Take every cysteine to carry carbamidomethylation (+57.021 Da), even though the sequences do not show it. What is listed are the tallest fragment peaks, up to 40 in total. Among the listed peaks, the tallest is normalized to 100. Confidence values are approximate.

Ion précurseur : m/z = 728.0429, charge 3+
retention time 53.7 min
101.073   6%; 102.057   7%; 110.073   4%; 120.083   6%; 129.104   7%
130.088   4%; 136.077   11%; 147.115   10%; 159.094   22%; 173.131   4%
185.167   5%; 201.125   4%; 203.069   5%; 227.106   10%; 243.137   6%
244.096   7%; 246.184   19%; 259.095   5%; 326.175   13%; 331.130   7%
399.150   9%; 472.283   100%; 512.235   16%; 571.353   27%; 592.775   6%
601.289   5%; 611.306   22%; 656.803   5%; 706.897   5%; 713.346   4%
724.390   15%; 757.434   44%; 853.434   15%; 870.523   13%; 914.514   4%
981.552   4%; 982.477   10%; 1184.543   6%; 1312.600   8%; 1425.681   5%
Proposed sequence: TCHIVLEESDQLWVPEVK
Probability: 0.99
Calculated mass: 2181.0776 Da
Precursor mass error: +13.4 ppm
Backbone bonds with an ion: 13 of 17
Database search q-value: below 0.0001
Protein match: 2,3-bisphosphoglycerate-dependent phosphoglycerate mutase (gpmA, A0A2R8A334)
Taxon: Carnobacterium divergens
Measured neutral mass: 2181.107 Da
Peak labels: 101.07 is imm. Q, 102.06 is imm. E, 110.07 is imm. H, 129.10 is y1-H2O, 130.09 is y1-NH3, 147.12 is y1, 159.09 is imm. W, 203.07 is internal SD, 227.11 is internal PE, 243.14 is internal LE, 244.10 is internal DQ, 246.18 is y2, 259.10 is internal EE, 326.18 is internal VPE, 331.13 is internal SDQ, 399.15 is b3, 472.28 is y4, 512.24 is b4, 571.35 is y5, 592.78 is b10(2+), 611.31 is b5, 656.80 is b11(2+), 713.35 is b12(2+), 724.39 is b6, 757.43 is y6, 853.43 is b7, 870.52 is y7, 981.55 is y8-NH3, 982.48 is b8, 1184.54 is b10, 1312.60 is b11, 1425.68 is b12

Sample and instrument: Recorded for this sample: material: bacterial cells; medium: meat simulation medium; time: exponential growth phase. Digested with trypsin. Peptides were fragmented with HCD and the spectra were recorded on Q Exactive HF-X.